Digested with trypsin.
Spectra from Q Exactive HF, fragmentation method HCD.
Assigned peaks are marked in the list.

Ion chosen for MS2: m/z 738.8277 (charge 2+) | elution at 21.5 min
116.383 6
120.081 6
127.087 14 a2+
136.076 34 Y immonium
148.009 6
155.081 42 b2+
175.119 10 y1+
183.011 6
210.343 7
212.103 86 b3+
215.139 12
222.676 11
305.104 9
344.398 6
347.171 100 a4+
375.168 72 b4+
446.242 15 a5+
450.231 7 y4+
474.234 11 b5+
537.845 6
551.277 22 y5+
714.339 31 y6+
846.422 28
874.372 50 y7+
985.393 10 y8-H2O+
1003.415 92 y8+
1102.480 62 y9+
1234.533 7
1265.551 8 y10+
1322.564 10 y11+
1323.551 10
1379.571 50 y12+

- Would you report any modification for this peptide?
  Yes, list carbamidomethylation on C7.

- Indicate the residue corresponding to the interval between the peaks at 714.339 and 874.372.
  The spacing comes out at 160.033. That corresponds to cysteine (C) with carbamidomethylation, residue mass 160.031.

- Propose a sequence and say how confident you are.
  PGGYVEC(+57.02)YTTSSR, secure, 99%

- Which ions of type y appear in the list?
  y1, y4, y5, y6, y7, y8, y9, y10, y11 and y12.

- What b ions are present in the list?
  b2, b3, b4 and b5.